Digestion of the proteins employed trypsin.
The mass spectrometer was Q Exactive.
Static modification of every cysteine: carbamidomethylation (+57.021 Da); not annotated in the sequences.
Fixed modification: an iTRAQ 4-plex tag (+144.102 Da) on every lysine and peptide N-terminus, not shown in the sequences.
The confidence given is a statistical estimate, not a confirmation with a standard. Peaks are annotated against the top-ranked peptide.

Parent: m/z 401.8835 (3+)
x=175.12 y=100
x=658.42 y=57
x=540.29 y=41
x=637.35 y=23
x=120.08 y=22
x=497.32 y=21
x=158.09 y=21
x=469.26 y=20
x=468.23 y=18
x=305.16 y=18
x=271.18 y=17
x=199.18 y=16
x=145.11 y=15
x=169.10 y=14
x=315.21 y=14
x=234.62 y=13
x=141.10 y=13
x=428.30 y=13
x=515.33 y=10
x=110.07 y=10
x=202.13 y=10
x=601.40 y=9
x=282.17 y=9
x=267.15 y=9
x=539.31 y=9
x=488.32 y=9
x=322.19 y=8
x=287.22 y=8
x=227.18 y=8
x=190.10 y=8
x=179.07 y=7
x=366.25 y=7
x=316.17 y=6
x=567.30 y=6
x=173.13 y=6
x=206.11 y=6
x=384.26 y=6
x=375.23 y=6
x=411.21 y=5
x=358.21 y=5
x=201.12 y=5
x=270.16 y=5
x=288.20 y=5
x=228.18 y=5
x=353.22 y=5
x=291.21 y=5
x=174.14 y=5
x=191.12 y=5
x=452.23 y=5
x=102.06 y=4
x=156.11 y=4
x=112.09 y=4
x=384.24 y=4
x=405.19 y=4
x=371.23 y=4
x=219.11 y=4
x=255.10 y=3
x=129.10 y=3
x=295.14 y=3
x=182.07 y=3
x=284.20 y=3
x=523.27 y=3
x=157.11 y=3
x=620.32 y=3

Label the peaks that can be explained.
[(175.12, "y1"), (322.19, "y2"), (469.26, "y3"), (540.29, "y4"), (637.35, "y5"), (282.17, "b1"), (411.21, "b2"), (206.11, "b2^2"), (468.23, "b3"), (234.62, "b3^2"), (567.30, "b4"), (157.11, "y1-18"), (158.09, "y1-17"), (305.16, "y2-17"), (452.23, "y3-17"), (523.27, "y4-17"), (620.32, "y5-17"), (539.31, "a4"), (141.10, "int PA-28"), (169.10, "int PA"), (191.12, "int AF-28"), (219.11, "int AF"), (267.15, "int FF-28"), (295.14, "int FF"), (316.17, "int PAF"), (102.06, "imm E"), (110.07, "imm H"), (112.09, "imm R-17"), (120.08, "imm F"), (145.11, "whole tag")]

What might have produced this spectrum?
HEGVPAFFR (confidence 0.99)

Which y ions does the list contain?
y1, y2, y3, y4 and y5.